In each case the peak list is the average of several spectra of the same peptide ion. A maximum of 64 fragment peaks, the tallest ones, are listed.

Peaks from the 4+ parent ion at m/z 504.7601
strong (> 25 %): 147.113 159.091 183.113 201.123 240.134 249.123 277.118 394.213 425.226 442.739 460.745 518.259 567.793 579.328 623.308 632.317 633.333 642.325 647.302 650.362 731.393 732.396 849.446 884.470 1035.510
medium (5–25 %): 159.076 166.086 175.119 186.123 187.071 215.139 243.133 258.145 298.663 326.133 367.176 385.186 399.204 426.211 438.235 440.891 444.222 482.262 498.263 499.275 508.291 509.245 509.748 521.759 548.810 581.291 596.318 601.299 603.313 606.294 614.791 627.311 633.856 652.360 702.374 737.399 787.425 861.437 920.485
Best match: E[Glu->pyro-Glu]LKELGYTSEPHAAVAYR
Estimated confidence: 99%
Modifications: cyclisation to pyroglutamate on E1 | Chemical formula: C91H138N24O28 | Share of listed intensity explained: 21% | Bonds covered: 9 of 17 | Protein: Threonine synthase (thrC, P00934) | Residues: 342-359 | Species: Escherichia coli
Peak annotations: 175.12 -> y1 | 394.21 -> y7++ | 399.20 -> b7-H2O++ | 442.74 -> y8++ | 482.26 -> b4 | 498.26 -> y9-H2O++ | 508.29 -> y4 | 579.33 -> y5 | 601.30 -> y11++ | 606.29 -> b11-H2O++ | 633.33 -> y6-NH3 | 650.36 -> y6 | 652.36 -> b6 | 787.43 -> y7 | 884.47 -> y8

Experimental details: The sample analysed here came from Escherichia coli. Ions fragmented via HCD.